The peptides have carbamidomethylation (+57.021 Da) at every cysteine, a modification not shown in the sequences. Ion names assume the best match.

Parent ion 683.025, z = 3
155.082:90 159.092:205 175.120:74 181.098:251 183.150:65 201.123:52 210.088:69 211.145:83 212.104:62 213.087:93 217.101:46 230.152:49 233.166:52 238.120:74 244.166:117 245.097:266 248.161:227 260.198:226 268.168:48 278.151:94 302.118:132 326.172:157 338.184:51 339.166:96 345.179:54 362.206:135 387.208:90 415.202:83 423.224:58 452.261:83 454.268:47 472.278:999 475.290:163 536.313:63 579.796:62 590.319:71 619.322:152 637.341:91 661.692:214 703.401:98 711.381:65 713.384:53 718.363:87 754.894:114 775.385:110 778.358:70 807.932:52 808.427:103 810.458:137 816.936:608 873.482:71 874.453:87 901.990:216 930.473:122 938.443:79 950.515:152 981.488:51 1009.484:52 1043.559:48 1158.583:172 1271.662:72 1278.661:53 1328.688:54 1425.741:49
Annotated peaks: 248.161 -> y2+; 362.206 -> y3+; 475.290 -> y4+; 590.319 -> y5+; 703.401 -> y6+; 981.488 -> y8+; 1278.661 -> y11+; 816.936 -> y14++; 873.482 -> y15++; 901.990 -> y16++; 950.515 -> y17++; 245.097 -> b2+; 302.118 -> b3+; 415.202 -> b4+; 230.152 -> y2-H2O+; 345.179 -> y3-NH3+; 807.932 -> y14-H2O++; 808.427 -> y14-NH3++; 181.098 -> b2-CH4SO+; 238.120 -> b3-CH4SO+; 217.101 -> a2+; 387.208 -> a4+; 661.692 -> prec-CH4SO+++; 268.168 -> PGL internal; 452.261 -> PTRP internal
Peptide: M(ox)PGLPTRPSIYDIDLNTK
Estimated confidence: confident, 99%
Modified residues: oxidation on M1 | Theoretical neutral mass: 2046.0456 Da | Bonds covered: 11 of 17 | Neutral mass: 2046.053 Da | Residues whose order the peaks leave open: P5-R7, P8-I10, Y11-D12, T17-K18

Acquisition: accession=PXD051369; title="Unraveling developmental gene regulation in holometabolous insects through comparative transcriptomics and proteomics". The sample under study is from Bombyx mori. Experimental condition: material: whole animal; time: pupa, day 3 post-pupation; stage: pupa. The proteins underwent trypsin digestion. MS2 spectra: HCD, acquired on Orbitrap Exploris 480.